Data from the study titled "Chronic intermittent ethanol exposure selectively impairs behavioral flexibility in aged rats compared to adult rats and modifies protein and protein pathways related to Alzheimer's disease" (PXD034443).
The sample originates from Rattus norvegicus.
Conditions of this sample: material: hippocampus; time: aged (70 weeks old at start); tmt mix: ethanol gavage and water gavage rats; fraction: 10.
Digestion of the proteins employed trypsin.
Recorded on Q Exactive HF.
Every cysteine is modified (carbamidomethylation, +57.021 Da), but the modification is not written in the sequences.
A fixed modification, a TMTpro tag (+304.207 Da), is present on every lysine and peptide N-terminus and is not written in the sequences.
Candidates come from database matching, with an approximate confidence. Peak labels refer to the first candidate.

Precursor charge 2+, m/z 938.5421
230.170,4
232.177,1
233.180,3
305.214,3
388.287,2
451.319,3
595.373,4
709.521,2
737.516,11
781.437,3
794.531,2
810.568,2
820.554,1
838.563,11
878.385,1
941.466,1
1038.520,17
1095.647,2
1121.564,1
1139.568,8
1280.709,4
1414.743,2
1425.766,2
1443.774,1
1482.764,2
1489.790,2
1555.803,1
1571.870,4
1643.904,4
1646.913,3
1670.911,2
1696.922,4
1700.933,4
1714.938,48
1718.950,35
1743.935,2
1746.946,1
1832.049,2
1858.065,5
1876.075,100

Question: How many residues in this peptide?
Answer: 9 residues long.

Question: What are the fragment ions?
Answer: 451.319 [y1] | 595.373 [y3] | 781.437 [y5] | 941.466 [y6] | 1038.520 [y7] | 1139.568 [y8] | 737.516 [b1] | 838.563 [b2] | 1095.647 [b4] | 1425.766 [b8] | 1121.564 [y8-H2O] | 820.554 [b2-H2O] | 709.521 [a1] | 810.568 [a2] | 1876.075 [p] | 305.214 [tag ion]

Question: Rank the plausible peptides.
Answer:
- KTPCGEGSK, firm